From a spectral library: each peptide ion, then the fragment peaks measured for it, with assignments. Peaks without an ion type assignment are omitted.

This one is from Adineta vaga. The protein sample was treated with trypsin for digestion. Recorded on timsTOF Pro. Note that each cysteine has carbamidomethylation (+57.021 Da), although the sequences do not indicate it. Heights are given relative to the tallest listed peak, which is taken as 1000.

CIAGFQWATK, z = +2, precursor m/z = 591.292
246.13 | 398 = a2; 248.14 | 24 = FQ-CO internal; 274.12 | 121 = b2; 276.13 | 22 = FQ internal; 319.20 | 31 = y3; 345.16 | 60 = b3; 404.20 | 56 = AGFQ internal; 487.27 | 19 = y4-H2O;
505.28 | 142 = y4; 582.29 | 46 = p-H2O 2+; 582.79 | 79 = p-NH3 2+; 615.32 | 65 = y5-H2O; 616.31 | 69 = y5-NH3; 633.34 | 107 = y5; 677.31 | 23 = b6; 780.41 | 118 = y6;
820.41 | 19 = y7-NH3; 837.43 | 455 = y7; 890.46 | 28 = y8-H2O; 891.45 | 62 = y8-NH3; 908.46 | 1000 = y8; 1021.54 | 65 = y9
Conf.: almost certain